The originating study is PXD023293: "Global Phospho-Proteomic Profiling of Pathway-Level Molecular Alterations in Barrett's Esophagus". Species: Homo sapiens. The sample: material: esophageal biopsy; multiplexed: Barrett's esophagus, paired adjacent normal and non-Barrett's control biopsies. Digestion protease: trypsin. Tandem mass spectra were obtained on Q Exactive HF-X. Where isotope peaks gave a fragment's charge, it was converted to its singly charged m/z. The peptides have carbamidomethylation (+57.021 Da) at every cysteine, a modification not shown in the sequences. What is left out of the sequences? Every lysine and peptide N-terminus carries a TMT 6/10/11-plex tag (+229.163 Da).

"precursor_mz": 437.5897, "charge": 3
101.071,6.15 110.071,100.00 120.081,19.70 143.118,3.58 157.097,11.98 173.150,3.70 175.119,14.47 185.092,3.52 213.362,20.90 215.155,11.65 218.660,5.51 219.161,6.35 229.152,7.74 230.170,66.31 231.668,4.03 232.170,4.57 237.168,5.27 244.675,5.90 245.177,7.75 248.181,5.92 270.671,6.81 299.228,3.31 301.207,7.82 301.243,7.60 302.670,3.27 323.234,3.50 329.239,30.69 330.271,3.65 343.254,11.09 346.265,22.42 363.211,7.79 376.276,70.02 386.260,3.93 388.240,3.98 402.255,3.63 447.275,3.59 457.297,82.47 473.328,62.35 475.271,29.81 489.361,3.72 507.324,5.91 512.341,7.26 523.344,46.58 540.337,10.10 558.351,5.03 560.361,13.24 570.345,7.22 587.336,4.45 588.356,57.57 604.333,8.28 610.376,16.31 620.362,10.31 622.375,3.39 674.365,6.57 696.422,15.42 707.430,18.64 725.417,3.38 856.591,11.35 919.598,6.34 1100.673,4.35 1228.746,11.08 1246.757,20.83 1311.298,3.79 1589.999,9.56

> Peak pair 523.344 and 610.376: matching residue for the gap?
A difference of 87.032 is observed; it matches serine (S), residue mass 87.032.

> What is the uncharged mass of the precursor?
With 1.00728 as the proton mass, (m/z − 1.00728) × 3 = 1309.747 Da.

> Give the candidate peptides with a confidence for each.
VQM(+15.99)PSFK
Reliability: 99%
Close rivals: n/a

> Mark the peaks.
457.297 b2; 376.276 y1; 230.170 intact tag; 523.344 y2; 329.239 b1; 120.081 imm. F; 707.430 y4; 610.376 y3; 540.337 b3-CH4SO; 604.333 b3; 301.243 a1; 101.071 imm. Q

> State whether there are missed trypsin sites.
None.

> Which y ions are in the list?
y1, y2, y3 and y4.

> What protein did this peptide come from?
Protein AHNAK2 (AHNAK2, Q8IVF2), residues 1579 to 1585.